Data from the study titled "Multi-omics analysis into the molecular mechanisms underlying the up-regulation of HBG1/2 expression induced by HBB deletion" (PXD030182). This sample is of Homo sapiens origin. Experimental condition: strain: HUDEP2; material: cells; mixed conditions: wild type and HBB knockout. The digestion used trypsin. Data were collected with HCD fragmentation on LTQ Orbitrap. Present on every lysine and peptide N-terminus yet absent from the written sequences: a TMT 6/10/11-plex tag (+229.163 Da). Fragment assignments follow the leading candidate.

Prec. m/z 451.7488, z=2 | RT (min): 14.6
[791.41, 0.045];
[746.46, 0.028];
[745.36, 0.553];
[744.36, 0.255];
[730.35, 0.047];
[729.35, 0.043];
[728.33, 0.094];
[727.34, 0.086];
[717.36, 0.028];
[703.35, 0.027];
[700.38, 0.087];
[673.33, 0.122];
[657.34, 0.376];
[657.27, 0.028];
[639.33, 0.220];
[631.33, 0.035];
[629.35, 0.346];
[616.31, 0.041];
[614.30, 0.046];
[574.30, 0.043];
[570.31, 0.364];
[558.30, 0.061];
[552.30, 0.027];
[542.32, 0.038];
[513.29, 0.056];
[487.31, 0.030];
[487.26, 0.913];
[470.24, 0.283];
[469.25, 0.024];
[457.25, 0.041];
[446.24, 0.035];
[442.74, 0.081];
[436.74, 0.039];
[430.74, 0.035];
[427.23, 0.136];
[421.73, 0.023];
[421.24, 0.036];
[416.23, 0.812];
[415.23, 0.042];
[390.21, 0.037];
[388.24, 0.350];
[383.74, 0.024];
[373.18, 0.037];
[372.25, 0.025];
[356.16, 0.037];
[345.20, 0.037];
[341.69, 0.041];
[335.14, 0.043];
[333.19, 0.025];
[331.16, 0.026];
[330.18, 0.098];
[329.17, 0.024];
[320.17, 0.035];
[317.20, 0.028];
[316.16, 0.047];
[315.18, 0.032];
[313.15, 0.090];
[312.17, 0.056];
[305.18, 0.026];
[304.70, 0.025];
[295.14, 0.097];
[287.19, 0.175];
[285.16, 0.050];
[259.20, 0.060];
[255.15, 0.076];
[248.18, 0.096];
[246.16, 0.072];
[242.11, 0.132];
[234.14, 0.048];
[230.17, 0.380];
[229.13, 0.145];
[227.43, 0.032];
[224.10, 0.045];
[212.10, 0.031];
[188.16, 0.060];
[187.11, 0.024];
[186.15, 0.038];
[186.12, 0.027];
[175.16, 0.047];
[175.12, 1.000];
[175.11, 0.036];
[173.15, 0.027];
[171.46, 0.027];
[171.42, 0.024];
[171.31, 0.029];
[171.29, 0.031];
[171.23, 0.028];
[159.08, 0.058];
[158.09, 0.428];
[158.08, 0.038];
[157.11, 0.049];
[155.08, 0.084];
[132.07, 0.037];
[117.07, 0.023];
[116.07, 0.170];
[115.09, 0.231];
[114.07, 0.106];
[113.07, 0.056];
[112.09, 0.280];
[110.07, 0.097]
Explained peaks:
175.12 → y1
487.26 → y5
416.23 → b2
158.09 → y1-NH3
230.17 → whole tag
657.34 → b5
570.31 → b4
388.24 → a2
629.35 → a5
470.24 → y5-NH3
112.09 → imm. R-NH3
639.33 → b5-H2O
287.19 → b1
229.13 → y2-NH3
242.11 → internal PGS
313.15 → internal PGSA
155.08 → internal PG
442.74 → prec-H2O²⁺
246.16 → y2
259.20 → a1
159.08 → internal SA
513.29 → b3
157.11 → y1-H2O
316.16 → y3-NH3
224.10 → internal PGS-H2O
616.31 → y6
542.32 → a4
390.21 → y4
373.18 → y4-NH3
315.18 → y3-H2O
552.30 → b4-H2O
333.19 → y3
469.25 → y5-H2O
Putative peptide: GEPGSAR - confident
Theoretical neutral mass: 901.4820 Da
Share of listed intensity explained: 63%
Backbone bonds with an ion: 6 of 6
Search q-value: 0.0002
Neutral mass: 901.483 Da